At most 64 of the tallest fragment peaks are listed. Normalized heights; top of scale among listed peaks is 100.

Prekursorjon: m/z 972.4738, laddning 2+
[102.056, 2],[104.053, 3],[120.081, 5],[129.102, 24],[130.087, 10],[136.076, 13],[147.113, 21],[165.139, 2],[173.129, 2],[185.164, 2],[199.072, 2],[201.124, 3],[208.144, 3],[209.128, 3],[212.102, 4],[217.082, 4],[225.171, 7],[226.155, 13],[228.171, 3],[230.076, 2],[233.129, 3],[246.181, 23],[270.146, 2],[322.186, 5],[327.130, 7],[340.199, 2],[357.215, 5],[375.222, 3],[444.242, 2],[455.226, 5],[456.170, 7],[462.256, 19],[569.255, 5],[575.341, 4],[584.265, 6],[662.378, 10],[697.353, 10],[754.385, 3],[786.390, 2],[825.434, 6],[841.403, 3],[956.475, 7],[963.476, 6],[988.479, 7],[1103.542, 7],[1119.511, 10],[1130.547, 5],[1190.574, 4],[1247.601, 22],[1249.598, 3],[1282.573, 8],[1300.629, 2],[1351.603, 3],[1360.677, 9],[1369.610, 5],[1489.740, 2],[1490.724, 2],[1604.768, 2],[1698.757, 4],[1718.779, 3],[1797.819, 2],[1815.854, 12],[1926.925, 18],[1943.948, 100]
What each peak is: 147.113 = y1 | 246.181 = y2 | 375.222 = y3 | 462.256 = y4 | 575.341 = y5 | 662.378 = y6 | 825.434 = y7 | 956.475 = y8 | 1103.542 = y9 | 1190.574 = y10 | 1247.601 = y11 | 1360.677 = y12 | 1489.740 = y13 | 1604.768 = y14 | 1718.779 = y15 | 1815.854 = y16 | 226.155 = b2 | 340.199 = b3 | 455.226 = b4 | 584.265 = b5 | 697.353 = b6 | 754.385 = b7 | 841.403 = b8 | 988.479 = b9 | 1119.511 = b10 | 1282.573 = b11 | 1369.610 = b12 | 1698.757 = b15 | 1797.819 = b16 | 129.102 = y1-H2O | 130.087 = y1-NH3 | 228.171 = y2-H2O | 357.215 = y3-H2O | 444.242 = y4-H2O | 208.144 = b2-H2O | 209.128 = b2-NH3 | 322.186 = b3-H2O | 1351.603 = b12-H2O | 963.476 = parent-H2O 2+ | 1943.948 = parent | 173.129 = internal SL-CO | 199.072 = internal SE-H2O | 201.124 = internal SL | 212.102 = internal PN | 217.082 = internal SE | 230.076 = internal ND | 327.130 = internal PND | 456.170 = internal PNDE | 569.255 = internal PNDEL | 102.056 = imm E | 104.053 = imm M | 120.081 = imm F | 136.076 = imm Y
Ranking: {"KPNDELGSFMYSLSEVK": "99%"}
Mods: none
Formula: C86H134N20O29S
Calculated mass: 1942.9346 Da
Precursor error: -0.8 ppm
Intensity explained: 90%

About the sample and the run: Sample species: Bacillus subtilis subsp. subtilis str. 168. Experimental condition: strain: 168. Digest: trypsin. Tandem mass spectra were obtained on Q Exactive.